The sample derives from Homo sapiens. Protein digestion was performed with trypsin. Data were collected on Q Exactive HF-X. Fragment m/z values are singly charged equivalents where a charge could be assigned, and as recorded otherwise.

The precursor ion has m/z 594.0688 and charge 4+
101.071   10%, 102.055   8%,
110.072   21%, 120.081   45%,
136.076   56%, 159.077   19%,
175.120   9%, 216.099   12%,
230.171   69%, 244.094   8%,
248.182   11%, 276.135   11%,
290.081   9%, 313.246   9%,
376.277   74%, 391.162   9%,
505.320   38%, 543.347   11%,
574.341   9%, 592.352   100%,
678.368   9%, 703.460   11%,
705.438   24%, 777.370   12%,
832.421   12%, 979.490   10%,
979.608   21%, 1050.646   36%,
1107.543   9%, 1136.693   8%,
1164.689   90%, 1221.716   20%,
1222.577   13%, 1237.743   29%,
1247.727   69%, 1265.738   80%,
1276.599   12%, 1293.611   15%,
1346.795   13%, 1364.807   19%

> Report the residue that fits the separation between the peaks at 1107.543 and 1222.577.
The peaks are 115.034 apart, matching aspartate (D) with residue mass 115.027.

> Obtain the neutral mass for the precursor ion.
2372.246 Da, calculated as (m/z − 1.00728) × 4.

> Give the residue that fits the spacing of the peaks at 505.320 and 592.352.
Taking the difference yields 87.032, in agreement with serine (S), residue mass 87.032.

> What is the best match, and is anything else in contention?
GQK[TMT6plex]C[Carbamidomethyl]EFQDAYVLLSEK[TMT6plex], probability 0.99

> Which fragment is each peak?
imm(Q) = 101.071, imm(E) = 102.055, imm(F) = 120.081, imm(Y) = 136.076, internal-QD-CO = 216.099, cleaved tag = 230.171, internal-QD = 244.094, internal-FQ = 276.135, internal-C[Carbamidomethyl]E = 290.081, y1 = 376.277, internal-FQD = 391.162, y2 = 505.320, b3 = 543.347, y3-H2O = 574.341, y3 = 592.352, y4 = 705.438, b5 = 832.421, b6 = 979.490, b7 = 1107.543, b8 = 1222.577, b9-NH3 = 1276.599, b9 = 1293.611

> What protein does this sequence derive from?
60 kDa heat shock protein, mitochondrial (HSPD1, P10809), residues 234 to 249.